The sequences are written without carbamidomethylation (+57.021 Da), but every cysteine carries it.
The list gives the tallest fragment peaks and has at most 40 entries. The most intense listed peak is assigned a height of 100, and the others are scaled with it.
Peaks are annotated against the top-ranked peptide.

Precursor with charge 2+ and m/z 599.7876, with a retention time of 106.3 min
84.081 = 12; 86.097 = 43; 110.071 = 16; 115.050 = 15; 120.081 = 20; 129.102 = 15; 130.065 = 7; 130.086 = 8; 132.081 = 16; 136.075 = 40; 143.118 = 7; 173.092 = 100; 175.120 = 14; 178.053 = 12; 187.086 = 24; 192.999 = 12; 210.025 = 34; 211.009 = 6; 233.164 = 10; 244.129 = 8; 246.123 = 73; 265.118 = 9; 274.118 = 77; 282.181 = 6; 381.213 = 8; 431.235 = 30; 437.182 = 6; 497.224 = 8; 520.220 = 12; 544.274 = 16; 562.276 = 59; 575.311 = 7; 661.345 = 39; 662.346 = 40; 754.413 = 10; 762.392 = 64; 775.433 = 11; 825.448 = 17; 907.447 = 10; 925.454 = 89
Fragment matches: 175.120 y1; 431.235 y5; 562.276 y6; 661.345 y7; 762.392 y8; 925.454 y9; 274.118 b2; 437.182 b3; 907.447 y9-H2O; 520.220 b4-H2O; 246.123 a2; 265.118 int. YT; 136.075 imm. Y
Match: SWYTVMGAGAR
Chance of being right: 99%
Calculated monoisotopic mass: 1197.5601 Da
Precursor error: +0.5 ppm
Intensity explained: 52%
Source protein: AT01533p (Tmem214, Q9VKM7)
Residues: 538-548
Species: Drosophila melanogaster
Order taken from the database: S1-W2, G7-A10

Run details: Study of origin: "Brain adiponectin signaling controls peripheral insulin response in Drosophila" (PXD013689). Sample species: Drosophila melanogaster. Recorded for this sample: material: whole larvae lysate; extract: anti-Myc immunoprecipitation. The digestion used trypsin. Instrument used: Q Exactive.